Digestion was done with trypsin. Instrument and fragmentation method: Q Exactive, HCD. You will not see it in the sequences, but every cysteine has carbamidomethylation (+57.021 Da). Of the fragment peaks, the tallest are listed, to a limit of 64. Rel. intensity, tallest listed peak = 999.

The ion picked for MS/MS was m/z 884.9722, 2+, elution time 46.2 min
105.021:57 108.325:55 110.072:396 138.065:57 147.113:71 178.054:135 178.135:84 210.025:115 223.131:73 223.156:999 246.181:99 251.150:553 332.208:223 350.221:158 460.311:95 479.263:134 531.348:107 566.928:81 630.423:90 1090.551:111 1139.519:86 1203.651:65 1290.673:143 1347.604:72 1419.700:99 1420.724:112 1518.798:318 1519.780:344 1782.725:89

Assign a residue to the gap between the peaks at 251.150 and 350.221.
The gap is 99.071, which matches valine (V), residue mass 99.068.

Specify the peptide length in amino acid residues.
Residues: 16.

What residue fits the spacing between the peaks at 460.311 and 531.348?
The difference is 71.037, which corresponds to alanine (A), residue mass 71.037.

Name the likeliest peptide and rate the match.
HIVESLTDEDVATIVK, 99%

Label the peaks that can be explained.
110.072: imm H
147.113: y1
223.156: a2
246.181: y2
251.150: b2
332.208: b3-H2O
350.221: b3
460.311: y4
479.263: b4
531.348: y5
630.423: y6
1090.551: y10
1139.519: b10
1203.651: y11
1290.673: y12
1419.700: y13
1518.798: y14

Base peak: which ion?
m/z 223.156 is due to a2, that is, the first 2 residues (HI), charge 1+, minus CO.

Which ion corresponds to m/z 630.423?
It is y6 at m/z 630.423: the last 6 residues (VATIVK), charge 1+.

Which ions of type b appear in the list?
b2, b3, b4 and b10.

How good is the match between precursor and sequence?
That is an error of +2.5 ppm, since the calculated m/z is 884.9700.